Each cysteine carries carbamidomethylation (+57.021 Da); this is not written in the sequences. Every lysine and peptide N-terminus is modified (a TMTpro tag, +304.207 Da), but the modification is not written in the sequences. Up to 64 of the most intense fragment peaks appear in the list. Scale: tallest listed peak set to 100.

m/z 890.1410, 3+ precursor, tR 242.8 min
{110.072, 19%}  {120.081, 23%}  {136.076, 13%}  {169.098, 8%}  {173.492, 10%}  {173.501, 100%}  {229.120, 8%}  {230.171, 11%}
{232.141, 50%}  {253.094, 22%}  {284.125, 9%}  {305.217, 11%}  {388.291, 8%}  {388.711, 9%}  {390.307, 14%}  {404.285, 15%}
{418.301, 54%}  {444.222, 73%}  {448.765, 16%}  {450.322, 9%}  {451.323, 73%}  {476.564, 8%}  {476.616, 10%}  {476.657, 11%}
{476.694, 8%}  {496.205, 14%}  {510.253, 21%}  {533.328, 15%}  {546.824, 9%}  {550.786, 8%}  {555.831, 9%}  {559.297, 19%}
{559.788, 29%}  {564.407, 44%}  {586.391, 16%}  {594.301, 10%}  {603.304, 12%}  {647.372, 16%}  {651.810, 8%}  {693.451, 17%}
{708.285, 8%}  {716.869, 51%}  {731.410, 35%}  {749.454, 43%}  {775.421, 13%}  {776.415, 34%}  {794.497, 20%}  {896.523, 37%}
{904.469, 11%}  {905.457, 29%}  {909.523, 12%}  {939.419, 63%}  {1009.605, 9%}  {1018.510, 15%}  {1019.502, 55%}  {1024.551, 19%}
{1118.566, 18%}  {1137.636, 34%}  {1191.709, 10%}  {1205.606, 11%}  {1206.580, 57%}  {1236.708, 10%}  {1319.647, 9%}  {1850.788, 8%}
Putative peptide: VENQ(deam)ENVSNLVIDDTELK
Certainty: 95%
Modified residues: deamidation on Q4
Error: -3.3 ppm
Bond coverage: 17 of 17
Species: Mus musculus
Neutral mass: 2667.401 Da
Explained peaks:
451.323 → y1
564.407 → y2
693.451 → y3
794.497 → y4
909.523 → y5
1024.551 → y6
1137.636 → y7
1236.708 → y8
404.285 → b1
533.328 → b2
647.372 → b3
776.415 → b4
905.457 → b5
1019.502 → b6
1118.566 → b7
1205.606 → b8
1319.647 → b9
305.217 → cleaved tag

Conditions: This sample is of Mus musculus origin. The protein sample was treated with trypsin for digestion. MS/MS on Orbitrap Fusion, fragmentation by HCD.